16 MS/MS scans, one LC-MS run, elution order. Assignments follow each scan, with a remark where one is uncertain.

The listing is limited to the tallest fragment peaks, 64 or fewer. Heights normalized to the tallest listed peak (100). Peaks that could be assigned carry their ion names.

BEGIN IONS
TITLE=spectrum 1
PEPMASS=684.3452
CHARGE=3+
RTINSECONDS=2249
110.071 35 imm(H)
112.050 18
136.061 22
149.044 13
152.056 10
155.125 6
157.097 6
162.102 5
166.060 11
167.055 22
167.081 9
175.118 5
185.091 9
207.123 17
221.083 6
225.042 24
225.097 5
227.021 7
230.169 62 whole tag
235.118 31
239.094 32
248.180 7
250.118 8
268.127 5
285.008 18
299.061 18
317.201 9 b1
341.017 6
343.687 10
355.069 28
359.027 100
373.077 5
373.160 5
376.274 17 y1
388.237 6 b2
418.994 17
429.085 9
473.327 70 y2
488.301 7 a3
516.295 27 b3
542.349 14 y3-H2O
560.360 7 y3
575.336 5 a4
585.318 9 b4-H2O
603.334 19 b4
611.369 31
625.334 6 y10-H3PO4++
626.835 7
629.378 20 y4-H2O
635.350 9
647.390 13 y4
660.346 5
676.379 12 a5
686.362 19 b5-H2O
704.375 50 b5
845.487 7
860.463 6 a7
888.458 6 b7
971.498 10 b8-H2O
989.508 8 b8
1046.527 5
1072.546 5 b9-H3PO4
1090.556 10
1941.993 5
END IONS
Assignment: (tmt)-SAQSTPSTT(ph)PHSSPK(tmt) - tentative, 60%; or (tmt)-SAQSTPSTTPHSS(ph)PK(tmt) - speculative, 20%; or (tmt)-SAQSTPSTTPHS(ph)SPK(tmt) - speculative, 15%

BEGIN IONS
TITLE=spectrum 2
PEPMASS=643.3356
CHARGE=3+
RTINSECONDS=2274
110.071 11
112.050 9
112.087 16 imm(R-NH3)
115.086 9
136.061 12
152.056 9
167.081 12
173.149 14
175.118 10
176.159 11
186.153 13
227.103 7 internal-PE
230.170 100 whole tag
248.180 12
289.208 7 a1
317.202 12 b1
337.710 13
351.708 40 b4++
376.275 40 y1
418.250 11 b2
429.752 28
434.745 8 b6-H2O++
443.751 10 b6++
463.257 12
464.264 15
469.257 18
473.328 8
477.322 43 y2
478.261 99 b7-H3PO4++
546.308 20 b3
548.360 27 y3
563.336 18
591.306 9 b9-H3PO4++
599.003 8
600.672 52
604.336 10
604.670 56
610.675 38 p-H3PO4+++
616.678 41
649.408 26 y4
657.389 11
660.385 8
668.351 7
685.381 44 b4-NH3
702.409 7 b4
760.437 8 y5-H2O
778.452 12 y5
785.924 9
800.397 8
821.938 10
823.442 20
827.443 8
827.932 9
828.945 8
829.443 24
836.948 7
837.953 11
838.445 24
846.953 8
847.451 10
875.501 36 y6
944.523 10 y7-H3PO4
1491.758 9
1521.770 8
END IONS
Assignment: (tmt)-STQRPSS(ph)PETATK(tmt) - good, 85%; or (tmt)-STQRPS(ph)SPETATK(tmt) - speculative, 10%

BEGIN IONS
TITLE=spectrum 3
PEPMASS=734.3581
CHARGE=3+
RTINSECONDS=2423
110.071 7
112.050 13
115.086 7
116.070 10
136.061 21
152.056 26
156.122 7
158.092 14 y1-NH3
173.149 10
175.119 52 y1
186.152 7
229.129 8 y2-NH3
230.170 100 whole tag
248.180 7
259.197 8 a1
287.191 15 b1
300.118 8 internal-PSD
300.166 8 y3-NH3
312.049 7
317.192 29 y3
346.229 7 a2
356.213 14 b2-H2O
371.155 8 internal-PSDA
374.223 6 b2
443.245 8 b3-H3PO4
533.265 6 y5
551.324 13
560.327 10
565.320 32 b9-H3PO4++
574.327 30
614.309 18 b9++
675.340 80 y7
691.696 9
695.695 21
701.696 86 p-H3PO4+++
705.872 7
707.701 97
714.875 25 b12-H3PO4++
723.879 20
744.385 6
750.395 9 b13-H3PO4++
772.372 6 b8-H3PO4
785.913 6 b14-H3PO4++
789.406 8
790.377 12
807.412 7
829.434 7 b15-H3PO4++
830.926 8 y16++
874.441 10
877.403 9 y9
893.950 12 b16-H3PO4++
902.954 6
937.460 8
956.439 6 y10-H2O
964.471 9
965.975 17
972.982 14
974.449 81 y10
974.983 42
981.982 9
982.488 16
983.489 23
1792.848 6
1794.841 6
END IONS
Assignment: (tmt)-GSS(ph)GGSGAK(tmt)PSDAASEAAR - fair, 65%; or (tmt)-GS(ph)SGGSGAK(tmt)PSDAASEAAR - speculative, 25%; or (tmt)-GSSGGS(ph)GAK(tmt)PSDAASEAAR - speculative, 10%

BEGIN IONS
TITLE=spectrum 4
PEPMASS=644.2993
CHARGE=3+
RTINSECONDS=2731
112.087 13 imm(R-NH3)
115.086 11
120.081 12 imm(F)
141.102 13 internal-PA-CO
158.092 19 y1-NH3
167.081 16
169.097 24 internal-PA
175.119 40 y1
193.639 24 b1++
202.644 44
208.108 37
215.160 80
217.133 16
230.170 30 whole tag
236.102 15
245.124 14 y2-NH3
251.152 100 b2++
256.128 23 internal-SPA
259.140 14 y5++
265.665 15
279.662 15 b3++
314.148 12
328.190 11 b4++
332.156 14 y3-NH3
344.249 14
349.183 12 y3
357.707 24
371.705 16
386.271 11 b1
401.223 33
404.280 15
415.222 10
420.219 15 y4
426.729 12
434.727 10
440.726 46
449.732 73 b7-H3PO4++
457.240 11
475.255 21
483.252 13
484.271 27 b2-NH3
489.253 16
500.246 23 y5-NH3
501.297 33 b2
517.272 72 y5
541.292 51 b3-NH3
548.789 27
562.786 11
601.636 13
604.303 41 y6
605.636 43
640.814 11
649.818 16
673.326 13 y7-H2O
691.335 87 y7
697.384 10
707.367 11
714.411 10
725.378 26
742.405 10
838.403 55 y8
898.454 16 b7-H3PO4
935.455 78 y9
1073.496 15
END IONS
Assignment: (tmt)-RN(deam)GPS(ph)SSPFSSPASSR - good, 90%

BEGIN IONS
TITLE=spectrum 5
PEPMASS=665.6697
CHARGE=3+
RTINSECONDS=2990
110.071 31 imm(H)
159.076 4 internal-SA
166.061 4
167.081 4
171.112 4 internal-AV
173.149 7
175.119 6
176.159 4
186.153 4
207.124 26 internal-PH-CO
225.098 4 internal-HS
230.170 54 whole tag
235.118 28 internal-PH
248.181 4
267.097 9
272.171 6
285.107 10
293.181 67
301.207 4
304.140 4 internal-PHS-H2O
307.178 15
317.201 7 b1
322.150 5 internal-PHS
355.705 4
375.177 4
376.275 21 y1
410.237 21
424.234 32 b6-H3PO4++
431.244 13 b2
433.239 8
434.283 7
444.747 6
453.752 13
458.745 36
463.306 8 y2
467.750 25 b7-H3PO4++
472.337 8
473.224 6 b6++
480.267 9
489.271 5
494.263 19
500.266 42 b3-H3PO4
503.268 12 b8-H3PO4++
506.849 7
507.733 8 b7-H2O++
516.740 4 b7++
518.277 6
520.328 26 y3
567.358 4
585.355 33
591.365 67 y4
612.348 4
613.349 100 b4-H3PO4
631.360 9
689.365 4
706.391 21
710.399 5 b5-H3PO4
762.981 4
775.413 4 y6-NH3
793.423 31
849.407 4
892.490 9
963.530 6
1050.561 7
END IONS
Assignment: (tmt)-SNS(ph)LPHSAVSNAGSK(tmt) at M+1 - good, 85%; or (tmt)-SNSLPHS(ph)AVSNAGSK(tmt) at M+1 - speculative, 5%

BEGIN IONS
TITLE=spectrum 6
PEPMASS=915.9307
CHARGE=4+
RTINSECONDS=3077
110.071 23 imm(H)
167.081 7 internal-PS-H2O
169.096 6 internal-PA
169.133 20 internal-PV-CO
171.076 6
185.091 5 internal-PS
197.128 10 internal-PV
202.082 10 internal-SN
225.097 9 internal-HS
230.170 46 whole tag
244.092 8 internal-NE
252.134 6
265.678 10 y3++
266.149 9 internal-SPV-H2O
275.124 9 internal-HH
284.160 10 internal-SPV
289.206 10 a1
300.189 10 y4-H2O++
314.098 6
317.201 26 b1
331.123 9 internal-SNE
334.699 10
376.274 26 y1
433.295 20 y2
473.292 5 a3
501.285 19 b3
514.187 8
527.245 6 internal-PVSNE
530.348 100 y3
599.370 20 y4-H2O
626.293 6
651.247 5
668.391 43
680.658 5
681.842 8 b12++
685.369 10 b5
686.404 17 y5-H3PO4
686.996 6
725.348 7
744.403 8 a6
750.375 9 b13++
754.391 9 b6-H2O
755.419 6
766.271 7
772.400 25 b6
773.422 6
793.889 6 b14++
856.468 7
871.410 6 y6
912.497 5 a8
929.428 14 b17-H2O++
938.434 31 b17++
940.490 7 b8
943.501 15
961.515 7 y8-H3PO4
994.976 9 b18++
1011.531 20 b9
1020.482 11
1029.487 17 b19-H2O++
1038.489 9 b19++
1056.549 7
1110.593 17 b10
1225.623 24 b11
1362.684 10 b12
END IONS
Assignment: (tmt)-SPSPSSPAAVN(deam)HHSSSDISPVSNESTSS(ph)SPGK(tmt) - good, 90%

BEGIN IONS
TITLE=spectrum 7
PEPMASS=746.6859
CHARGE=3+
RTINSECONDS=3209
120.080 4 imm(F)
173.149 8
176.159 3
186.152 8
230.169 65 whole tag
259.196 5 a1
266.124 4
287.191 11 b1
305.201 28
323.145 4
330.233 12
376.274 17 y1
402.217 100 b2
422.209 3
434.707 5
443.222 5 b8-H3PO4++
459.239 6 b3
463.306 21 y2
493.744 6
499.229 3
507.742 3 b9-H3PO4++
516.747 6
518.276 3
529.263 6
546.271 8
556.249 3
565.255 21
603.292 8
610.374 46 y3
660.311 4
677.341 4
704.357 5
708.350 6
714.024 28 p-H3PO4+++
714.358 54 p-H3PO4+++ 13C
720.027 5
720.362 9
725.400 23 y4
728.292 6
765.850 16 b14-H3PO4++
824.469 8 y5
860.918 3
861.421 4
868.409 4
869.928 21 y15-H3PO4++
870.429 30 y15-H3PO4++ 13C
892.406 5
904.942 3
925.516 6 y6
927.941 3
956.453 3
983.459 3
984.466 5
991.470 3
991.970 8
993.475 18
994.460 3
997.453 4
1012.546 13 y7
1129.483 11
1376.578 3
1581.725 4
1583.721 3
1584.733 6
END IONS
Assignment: (tmt)-GN(deam)GS(ph)GGSRENSTVDFSK(tmt) - good, 90%

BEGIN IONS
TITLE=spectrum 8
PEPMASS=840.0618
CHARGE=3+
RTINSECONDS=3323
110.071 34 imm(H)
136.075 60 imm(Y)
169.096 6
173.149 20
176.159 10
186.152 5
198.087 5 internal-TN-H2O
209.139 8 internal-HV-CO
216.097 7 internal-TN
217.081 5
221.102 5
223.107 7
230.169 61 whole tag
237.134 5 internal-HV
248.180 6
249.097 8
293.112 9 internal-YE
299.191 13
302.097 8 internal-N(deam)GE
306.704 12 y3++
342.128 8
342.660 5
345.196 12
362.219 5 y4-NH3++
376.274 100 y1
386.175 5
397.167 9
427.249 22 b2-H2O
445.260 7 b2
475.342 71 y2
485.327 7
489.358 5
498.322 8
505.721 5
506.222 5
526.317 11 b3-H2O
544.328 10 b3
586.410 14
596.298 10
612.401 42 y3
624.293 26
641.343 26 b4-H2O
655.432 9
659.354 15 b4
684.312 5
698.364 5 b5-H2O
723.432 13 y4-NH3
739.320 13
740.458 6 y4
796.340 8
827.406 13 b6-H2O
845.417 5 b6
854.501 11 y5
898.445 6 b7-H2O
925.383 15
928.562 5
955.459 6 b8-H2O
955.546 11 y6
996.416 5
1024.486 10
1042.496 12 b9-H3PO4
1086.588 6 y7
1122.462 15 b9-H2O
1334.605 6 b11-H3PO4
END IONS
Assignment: (tmt)-SQVN(deam)GEAGS(ph)YEMTNQHVK(tmt) - good, 90%

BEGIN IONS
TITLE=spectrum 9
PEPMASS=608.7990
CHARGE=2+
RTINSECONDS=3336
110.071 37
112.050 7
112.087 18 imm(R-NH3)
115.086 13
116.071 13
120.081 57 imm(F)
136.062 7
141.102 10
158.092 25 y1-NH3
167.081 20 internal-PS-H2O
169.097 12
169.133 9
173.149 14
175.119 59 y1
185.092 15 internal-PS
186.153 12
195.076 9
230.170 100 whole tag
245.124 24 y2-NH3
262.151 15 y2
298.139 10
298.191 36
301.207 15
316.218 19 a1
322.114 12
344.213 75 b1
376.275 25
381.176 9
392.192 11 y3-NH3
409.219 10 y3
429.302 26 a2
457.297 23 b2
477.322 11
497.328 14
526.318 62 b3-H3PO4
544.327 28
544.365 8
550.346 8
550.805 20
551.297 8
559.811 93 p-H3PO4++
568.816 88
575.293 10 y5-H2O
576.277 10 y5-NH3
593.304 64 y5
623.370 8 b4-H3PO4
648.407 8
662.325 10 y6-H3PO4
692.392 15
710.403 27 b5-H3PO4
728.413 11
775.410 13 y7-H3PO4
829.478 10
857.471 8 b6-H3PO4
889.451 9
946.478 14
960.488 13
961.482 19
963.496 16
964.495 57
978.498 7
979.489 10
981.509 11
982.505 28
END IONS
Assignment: (tmt)-NLS(ph)PSFSR - firm, 98%

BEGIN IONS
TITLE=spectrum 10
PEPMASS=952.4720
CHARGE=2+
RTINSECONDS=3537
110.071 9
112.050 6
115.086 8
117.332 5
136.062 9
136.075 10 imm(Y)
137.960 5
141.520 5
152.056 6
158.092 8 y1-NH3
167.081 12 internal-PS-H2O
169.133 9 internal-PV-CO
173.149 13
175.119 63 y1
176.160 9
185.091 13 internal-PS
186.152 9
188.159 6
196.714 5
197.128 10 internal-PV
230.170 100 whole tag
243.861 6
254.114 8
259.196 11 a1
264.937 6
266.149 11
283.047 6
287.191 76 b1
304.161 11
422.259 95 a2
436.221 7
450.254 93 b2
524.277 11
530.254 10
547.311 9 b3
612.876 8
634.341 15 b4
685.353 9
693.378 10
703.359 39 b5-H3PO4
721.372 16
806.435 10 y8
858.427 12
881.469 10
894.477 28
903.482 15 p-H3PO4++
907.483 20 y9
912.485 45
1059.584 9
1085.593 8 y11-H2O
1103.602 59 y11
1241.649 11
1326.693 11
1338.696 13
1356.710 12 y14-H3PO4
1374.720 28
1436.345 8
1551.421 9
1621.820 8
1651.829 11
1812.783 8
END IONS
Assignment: (tmt)-GYPSS(ph)PVTTASGTTLR - good, 90%; or (tmt)-GYPS(ph)SPVTTASGTTLR - speculative, 10%

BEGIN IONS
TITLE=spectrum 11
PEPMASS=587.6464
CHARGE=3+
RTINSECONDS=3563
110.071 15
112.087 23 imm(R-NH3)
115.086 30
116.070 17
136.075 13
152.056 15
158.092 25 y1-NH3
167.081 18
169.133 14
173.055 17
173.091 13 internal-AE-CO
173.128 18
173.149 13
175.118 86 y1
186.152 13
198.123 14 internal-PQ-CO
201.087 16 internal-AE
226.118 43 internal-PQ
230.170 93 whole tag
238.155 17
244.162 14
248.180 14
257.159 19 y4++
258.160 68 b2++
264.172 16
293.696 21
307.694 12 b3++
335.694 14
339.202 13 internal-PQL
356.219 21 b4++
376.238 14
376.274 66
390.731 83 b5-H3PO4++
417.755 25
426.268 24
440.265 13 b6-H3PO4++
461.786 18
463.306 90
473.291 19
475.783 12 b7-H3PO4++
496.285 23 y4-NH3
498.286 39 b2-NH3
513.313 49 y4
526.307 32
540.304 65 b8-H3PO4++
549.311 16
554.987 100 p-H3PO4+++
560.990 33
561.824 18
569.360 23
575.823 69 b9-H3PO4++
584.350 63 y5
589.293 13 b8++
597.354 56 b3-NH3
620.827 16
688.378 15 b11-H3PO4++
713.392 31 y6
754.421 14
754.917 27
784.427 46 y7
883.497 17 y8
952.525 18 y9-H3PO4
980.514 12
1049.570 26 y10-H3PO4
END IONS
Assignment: (tmt)-ERVPS(ph)VAEAPQLR - good, 90%

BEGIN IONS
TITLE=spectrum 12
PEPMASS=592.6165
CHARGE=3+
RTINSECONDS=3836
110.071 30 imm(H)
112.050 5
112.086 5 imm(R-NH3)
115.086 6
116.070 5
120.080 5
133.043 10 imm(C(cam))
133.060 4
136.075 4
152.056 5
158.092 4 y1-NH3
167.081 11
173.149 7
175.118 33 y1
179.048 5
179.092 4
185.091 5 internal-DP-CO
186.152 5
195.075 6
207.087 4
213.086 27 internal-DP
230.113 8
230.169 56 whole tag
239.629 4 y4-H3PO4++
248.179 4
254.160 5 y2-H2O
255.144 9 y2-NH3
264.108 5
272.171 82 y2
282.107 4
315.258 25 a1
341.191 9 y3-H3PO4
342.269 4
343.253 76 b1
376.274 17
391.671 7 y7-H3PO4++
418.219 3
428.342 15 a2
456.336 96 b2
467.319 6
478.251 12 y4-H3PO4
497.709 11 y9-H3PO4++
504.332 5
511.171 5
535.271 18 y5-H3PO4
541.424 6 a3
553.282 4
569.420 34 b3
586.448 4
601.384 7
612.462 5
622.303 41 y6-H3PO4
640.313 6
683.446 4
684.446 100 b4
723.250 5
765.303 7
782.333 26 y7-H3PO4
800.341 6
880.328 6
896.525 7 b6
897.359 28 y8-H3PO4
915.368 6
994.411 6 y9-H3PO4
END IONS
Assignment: (tmt)-LLIDPN(deam)C(cam)SGHS(ph)PR - good, 90%

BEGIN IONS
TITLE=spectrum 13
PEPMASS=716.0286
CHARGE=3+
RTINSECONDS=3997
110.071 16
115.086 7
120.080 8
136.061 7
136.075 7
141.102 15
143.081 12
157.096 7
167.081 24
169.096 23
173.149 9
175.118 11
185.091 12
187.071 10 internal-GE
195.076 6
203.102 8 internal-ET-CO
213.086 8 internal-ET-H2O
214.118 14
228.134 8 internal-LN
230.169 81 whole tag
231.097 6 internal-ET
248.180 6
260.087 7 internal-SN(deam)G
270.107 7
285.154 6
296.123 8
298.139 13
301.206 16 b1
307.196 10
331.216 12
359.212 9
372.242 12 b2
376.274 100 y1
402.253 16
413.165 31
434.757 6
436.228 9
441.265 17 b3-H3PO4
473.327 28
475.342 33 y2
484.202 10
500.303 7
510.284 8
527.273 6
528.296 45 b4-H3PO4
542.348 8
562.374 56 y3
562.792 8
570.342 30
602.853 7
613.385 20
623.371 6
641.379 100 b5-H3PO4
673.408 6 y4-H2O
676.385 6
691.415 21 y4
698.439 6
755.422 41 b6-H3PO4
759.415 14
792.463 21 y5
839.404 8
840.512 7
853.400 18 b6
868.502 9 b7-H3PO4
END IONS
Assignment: (tmt)-AAS(ph)SLNLSN(deam)GETESVK(tmt) - tentative, 60%; or (tmt)-AAS(ph)SLNLSNGETESVK(tmt) at M+1 - speculative, 20%; or (tmt)-AASS(ph)LNLSNGETESVK(tmt) at M+1 - speculative, 10%

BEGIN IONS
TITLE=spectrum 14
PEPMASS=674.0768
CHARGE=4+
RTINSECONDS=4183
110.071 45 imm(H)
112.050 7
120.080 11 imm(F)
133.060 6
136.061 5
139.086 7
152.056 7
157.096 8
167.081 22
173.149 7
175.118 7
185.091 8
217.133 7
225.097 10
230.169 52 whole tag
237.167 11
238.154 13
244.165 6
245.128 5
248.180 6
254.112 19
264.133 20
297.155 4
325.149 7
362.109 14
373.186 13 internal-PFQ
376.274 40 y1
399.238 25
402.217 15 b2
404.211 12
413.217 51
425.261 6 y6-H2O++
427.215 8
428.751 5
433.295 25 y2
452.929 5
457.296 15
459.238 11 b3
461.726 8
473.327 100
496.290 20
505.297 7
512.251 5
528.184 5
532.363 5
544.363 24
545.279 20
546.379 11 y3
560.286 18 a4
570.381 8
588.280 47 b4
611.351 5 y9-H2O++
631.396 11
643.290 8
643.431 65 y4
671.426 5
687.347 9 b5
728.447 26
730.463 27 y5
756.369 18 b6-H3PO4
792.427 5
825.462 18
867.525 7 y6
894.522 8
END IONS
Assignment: (tmt)-GDGEVS(ph)PSTEDAPFQHSPLGK(tmt) - good, 95%

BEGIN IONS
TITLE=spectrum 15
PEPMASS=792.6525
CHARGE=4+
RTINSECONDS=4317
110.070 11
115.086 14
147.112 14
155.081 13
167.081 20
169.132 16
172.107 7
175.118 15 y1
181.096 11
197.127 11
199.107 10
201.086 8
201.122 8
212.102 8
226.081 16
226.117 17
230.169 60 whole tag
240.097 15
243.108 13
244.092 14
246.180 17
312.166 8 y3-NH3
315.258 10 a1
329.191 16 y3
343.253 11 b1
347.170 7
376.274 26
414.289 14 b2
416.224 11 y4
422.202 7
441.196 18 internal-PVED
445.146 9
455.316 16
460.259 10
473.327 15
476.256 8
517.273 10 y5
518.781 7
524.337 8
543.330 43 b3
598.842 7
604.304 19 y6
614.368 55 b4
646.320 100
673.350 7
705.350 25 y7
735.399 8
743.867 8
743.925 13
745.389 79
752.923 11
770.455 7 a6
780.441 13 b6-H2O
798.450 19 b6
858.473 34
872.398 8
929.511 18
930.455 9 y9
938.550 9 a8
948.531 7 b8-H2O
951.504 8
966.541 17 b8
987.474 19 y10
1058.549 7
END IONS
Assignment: (tmt)-LAEAPSPAPT(ph)PSPTPVEDLGPQTSTSPGR at M+1 - speculative, 35%; or (tmt)-LAEAPSPAPTPS(ph)PTPVEDLGPQTSTSPGR at M+1 - speculative, 35%; or (tmt)-LAEAPSPAPTPSPT(ph)PVEDLGPQTSTSPGR at M+1 - speculative, 25%

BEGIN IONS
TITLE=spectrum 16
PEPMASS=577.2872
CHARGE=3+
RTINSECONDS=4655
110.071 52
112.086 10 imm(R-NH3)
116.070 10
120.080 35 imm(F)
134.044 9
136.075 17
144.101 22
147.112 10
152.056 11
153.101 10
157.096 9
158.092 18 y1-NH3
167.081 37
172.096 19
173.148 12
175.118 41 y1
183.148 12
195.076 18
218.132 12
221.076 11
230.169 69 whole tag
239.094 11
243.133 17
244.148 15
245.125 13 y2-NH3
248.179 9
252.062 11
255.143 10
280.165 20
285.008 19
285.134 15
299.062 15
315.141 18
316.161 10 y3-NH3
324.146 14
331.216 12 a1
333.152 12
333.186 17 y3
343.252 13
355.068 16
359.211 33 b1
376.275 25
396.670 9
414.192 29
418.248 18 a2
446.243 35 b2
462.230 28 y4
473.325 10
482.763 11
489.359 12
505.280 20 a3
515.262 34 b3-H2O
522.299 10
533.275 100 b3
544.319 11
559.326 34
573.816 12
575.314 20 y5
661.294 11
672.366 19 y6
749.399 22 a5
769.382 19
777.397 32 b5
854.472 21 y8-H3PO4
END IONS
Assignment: (tmt)-ESSPFLS(ph)PLEASR at M+1 - firm, 99%

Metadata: Species: Homo sapiens. The study asks how pancreatic cancer cells adapt to pharmacologic inhibition of the amino acid transporter LAT1. MIA PaCa-2 cells were treated with the LAT1 inhibitor JPH203, and a second experiment combined it with the AKT inhibitor MK-2206. Each experiment is one TMT-multiplexed set: the phosphoproteomics set was enriched by IMAC and run as several fractions, and the combination set was run as two runs. Peptides were produced with trypsin as the protease. MS used: Q Exactive.